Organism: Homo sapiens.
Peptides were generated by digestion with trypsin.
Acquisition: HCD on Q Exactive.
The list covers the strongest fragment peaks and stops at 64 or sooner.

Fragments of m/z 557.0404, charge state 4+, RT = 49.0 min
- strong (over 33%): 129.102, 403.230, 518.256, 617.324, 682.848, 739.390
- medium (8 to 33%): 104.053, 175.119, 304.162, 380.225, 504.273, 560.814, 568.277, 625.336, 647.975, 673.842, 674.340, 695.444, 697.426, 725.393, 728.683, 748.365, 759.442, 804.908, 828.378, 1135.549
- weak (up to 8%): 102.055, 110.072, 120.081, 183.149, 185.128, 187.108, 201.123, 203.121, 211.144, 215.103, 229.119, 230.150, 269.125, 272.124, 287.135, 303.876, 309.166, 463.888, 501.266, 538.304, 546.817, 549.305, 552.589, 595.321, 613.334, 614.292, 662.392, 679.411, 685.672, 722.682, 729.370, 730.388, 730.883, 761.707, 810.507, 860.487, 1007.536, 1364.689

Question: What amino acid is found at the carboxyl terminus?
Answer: R, that is, arginine.

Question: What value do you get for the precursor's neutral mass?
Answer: That works out to 2224.132 Da: (m/z − 1.00728) × 4.

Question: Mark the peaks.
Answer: y1+ 175.119, y2+ 304.162, y3+ 403.230, y4+ 518.256, y5+ 617.324, y5++ 309.166, y6+ 748.365, b2+ 230.150, b8+ 1007.536, b8++ 504.273, b9++ 560.814, b10++ 625.336, b11+ 1364.689, b11++ 682.848, b12++ 739.390, b13++ 804.908, y2-NH3+ 287.135, b7-H2O+ 860.487, b11-H2O++ 673.842, b12-H2O++ 730.388, b12-NH3++ 730.883, int VD-CO 187.108, int DL-CO 201.123, int VD 215.103, int DL 229.119, imm E 102.055, imm M 104.053, imm H 110.072, b11-H2O++ M+1 674.340

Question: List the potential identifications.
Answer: TKHRLQNEIEDLMVDVER
Chance of being right: 0.99
Further peaks fit a co-eluting peptide: LAKPLSSLTPLIM[Oxidation]AAK (3+), giving b2+ 185.128, y5+ 549.305, y6+ 662.392, b7+ 697.426, y7+ 759.442, b8+ 810.507